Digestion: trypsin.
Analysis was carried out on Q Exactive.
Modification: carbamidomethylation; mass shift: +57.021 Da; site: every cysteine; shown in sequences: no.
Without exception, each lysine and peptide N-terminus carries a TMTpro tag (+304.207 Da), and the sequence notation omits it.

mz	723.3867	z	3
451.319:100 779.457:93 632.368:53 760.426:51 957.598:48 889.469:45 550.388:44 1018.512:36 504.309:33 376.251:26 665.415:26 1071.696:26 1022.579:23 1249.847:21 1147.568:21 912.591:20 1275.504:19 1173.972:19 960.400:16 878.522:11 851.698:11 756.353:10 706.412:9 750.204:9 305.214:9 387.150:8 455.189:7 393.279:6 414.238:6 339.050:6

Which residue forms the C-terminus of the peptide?
Lysine, written K.

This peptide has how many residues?
14 residues.

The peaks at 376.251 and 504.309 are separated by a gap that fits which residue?
The gap is 128.058, which matches glutamine (Q), residue mass 128.059.

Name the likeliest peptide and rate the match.
AQQQEEQGSVNDVK (confident, 99%)

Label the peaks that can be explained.
451.32 [y1]; 779.46 [y4]; 632.37 [b3]; 760.43 [b4]; 889.47 [b5]; 550.39 [y2]; 1018.51 [b6]; 504.31 [b2]; 376.25 [b1]; 665.42 [y3]; 1022.58 [y7]; 878.52 [y5]; 305.21 [intact tag]; 387.15 [internal QEE]

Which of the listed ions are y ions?
y1, y2, y3, y4, y5 and y7.

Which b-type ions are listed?
b1, b2, b3, b4, b5 and b6.

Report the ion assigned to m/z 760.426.
What appears at m/z 760.426 is b4, namely the first 4 residues (AQQQ), charge 1+.

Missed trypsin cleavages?
None.